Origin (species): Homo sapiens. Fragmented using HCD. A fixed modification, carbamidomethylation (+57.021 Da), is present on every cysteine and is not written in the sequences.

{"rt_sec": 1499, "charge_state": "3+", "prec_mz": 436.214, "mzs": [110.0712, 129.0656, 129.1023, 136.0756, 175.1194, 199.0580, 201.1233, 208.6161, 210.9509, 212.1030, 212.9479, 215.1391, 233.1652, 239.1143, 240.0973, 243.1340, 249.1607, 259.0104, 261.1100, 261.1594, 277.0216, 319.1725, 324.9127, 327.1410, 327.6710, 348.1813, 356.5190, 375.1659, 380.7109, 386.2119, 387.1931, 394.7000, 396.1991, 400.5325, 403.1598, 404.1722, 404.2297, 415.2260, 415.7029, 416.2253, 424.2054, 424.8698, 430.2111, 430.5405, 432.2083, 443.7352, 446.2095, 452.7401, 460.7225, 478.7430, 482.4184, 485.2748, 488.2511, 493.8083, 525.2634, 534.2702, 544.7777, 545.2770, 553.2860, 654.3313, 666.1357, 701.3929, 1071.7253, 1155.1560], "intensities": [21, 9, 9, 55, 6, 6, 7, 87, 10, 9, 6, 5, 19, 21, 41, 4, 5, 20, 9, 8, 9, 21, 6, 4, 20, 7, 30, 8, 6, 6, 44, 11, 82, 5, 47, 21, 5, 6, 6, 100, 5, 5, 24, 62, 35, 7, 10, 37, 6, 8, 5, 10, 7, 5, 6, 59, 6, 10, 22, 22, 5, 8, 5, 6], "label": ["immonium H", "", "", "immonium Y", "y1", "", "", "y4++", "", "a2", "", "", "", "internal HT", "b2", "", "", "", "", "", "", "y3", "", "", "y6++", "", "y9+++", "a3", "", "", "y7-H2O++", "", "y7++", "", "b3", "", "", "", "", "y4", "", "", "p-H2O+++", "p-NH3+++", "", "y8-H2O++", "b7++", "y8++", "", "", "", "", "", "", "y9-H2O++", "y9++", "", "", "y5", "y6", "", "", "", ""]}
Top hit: [-17.0265]-QQYLHTHPSGR, 99%
Modifications: cyclisation to pyroglutamate on the N-terminus; Formula: C57H83N19O17; Calculated mass: 1305.6214 Da; Share of listed intensity explained: 72%; Bond coverage: 8 of 10; Protein match: Advillin (AVIL, O75366); Location: 676-686; Organism: Homo sapiens; Residues whose order the peaks leave open: Q1-Q2, S9-G10